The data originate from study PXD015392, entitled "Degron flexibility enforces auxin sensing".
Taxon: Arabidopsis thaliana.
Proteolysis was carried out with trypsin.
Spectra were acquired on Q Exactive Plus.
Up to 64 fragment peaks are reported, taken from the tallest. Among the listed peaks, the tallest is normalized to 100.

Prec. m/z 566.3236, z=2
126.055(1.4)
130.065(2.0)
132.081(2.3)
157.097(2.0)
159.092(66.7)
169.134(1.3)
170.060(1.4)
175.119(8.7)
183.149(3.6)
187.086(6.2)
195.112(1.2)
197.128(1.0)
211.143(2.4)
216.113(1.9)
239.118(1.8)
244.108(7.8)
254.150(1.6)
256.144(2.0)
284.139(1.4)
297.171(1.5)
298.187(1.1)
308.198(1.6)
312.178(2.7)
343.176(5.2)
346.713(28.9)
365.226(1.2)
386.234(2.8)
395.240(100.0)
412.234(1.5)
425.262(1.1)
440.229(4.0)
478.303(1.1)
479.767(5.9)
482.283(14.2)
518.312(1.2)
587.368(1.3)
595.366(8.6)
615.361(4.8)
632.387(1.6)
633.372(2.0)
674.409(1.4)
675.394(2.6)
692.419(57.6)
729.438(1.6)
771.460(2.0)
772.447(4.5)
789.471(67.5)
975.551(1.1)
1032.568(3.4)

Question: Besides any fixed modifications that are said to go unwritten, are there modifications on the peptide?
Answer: None to report.

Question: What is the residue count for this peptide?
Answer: 10 amino acid residues.

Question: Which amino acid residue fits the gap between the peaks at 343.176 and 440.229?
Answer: The spacing of 97.053 matches proline (P), whose residue mass is 97.053.

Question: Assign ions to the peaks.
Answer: y1 (175.119) | y2 (312.178) | y3 (425.262) | y4 (482.283) | y5 (595.366) | y5^2 (298.187) | y6 (692.419) | y6^2 (346.713) | y7 (789.471) | y7^2 (395.240) | y8 (975.551) | y9 (1032.568) | b2 (157.097) | b3 (343.176) | b4 (440.229) | y6-NH3 (675.394) | y7-NH3 (772.447) | y8-NH3^2 (479.767) | a4 (412.234) | internal PI-CO (183.149) | internal PP (195.112) | internal PI (211.143) | internal GW-CO (216.113) | internal GW (244.108) | internal WP-CO (256.144) | internal WP (284.139) | internal PPI (308.198) | internal PPIGL (478.303) | internal PPIGLH (615.361) | imm(W) (159.092)

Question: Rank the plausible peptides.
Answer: VGWPPIGLHR (99%)

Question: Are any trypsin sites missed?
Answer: It has none.

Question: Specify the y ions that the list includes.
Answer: y1, y2, y3, y4, y5, y6, y7, y8 and y9.

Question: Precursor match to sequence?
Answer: The error is -2.0 ppm relative to the theoretical m/z of 566.3247.